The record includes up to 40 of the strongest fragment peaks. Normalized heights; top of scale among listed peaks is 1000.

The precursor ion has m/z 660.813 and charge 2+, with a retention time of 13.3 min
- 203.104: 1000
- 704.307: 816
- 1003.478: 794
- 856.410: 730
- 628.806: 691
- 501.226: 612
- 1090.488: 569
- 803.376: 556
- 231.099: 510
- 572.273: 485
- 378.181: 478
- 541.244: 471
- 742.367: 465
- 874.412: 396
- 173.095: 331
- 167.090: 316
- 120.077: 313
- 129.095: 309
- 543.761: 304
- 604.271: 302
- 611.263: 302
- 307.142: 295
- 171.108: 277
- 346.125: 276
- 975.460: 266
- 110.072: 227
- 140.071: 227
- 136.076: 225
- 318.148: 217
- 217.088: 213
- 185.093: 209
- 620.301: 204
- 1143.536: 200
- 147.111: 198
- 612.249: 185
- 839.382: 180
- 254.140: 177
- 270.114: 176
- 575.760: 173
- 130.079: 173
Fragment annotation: y1 +K 147.111, y2 +C[Carbamidomethyl] 307.142, y3 +H[Carbamidomethyl] 501.226, y5 +IQ 742.367, y6 +N 856.410, y7 +F 1003.478, y8^2+ +M[Oxidation] 575.760, y9^2+ +G 604.271, b3 +LGM[Oxidation] 318.148, y6-NH3 839.382, y8-CH4SO^2+ 543.761, y9-CH4SO 1143.536, y9-CH4SO^2+ 572.273, b7-NH3 803.376, immonium H 110.072
Peptide candidates:
- LGM[Oxidation]FNIQH[Carbamidomethyl]C[Carbamidomethyl]K - 90%
Modified residues: oxidation on M3, carbamidomethylation on H8 and carbamidomethylation on C9
Formula: C56H89N17O16S2
Calculated mass: 1319.6115 Da
Source protein: Alpha-1-antitrypsin (SERPINA1, P01009)
Species: Homo sapiens
Observed mass: 1319.611 Da
Residues the ladder does not order: I6-Q7

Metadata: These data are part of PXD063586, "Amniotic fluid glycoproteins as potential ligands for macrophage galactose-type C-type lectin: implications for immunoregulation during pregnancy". The sample is from Homo sapiens. The sample: material: amniotic fluid. The protease here was trypsin. Spectra from Orbitrap Exploris 480.